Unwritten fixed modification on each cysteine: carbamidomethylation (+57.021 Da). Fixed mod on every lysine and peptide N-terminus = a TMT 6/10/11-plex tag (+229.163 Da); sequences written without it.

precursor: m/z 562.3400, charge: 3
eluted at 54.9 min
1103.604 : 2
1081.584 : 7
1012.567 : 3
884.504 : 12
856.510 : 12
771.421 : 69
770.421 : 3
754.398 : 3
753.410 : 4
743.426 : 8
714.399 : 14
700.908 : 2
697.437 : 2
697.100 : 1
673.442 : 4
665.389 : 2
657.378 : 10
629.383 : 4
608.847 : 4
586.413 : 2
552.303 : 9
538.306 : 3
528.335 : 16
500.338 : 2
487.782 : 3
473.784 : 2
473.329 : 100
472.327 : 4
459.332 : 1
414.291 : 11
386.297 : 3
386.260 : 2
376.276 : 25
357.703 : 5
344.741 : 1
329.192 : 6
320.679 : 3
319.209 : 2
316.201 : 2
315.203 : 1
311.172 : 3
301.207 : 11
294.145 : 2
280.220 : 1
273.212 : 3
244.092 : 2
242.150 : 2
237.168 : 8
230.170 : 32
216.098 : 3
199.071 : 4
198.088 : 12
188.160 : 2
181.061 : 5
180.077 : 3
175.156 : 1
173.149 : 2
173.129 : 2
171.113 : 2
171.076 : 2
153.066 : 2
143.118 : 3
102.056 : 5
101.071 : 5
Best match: ALNEGGLQSIPK
Certainty: 99%
Other possibilities: none
Modifications: only the fixed ones | Calculated mass: 1683.9925 Da | Precursor mass error: +3.4 ppm | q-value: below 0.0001 | Species: Mus musculus | Stretches of unproven order: none
Interpreted peaks: 376.276 [y1 +K], 473.329 [y2 +P], 237.168 [y2²⁺], 586.413 [y3 +I], 673.442 [y4 +S], 301.207 [b1 +A], 414.291 [b2 +L], 528.335 [b3 +N], 657.378 [b4 +E], 714.399 [b5 +G], 771.421 [b6 +G], 884.504 [b7 +L], 1012.567 [b8 +Q], 753.410 [b6-H2O], 754.398 [b6-NH3], 1081.584 [b9-H2O], 273.212 [a1], 386.297 [a2], 500.338 [a3], 629.383 [a4], 743.426 [a6], 856.510 [a7], 143.118 [int. GL-CO], 171.113 [int. GL], 198.088 [int. QS-H2O], 216.098 [int. QS], 242.150 [int. LQ], 244.092 [int. NE], 101.071 [imm Q], 102.056 [imm E], 230.170 [whole tag]

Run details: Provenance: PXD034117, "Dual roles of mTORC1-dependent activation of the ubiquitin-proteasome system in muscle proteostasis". The sample is from Mus musculus. Experimental condition: material: skeletal muscle. Cleaved with trypsin. The data come from Q Exactive HF.